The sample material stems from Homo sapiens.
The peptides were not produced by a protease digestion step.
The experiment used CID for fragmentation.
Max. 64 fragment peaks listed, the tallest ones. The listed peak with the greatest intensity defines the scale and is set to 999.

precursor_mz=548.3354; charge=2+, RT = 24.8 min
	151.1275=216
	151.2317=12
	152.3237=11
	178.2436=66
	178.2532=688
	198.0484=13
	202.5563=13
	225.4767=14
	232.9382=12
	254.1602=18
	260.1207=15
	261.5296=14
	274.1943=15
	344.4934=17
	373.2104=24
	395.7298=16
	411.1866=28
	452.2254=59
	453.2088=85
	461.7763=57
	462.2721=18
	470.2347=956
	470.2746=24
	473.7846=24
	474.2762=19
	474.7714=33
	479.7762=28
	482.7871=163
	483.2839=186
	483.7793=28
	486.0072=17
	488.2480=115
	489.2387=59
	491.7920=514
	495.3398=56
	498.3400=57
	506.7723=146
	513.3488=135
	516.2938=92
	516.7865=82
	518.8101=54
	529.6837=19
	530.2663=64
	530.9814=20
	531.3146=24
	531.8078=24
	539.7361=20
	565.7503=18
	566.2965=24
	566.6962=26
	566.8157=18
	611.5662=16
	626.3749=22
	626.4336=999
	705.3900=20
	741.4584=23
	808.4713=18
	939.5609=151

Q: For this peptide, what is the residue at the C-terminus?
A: Leucine or isoleucine [L/I].

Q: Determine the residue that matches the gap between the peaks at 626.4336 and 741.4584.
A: Spacing 115.0248 -> aspartate (D), residue mass 115.0269.

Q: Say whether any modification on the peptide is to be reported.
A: No.

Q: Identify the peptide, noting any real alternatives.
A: RPTDKPLRL 99%

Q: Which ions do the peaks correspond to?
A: 254.1602 = b_2 | 395.7298 = b_7-H2O++ | 452.2254 = b_4-H2O | 453.2088 = b_4-NH3 | 470.2347 = b_4 | 473.7846 = b_8-H2O++ | 474.2762 = b_8-NH3++ | 482.7871 = b_8++ | 495.3398 = int KPLR | 498.3400 = y_4 | 626.4336 = y_5 | 741.4584 = y_6 | 808.4713 = b_7 | 939.5609 = y_8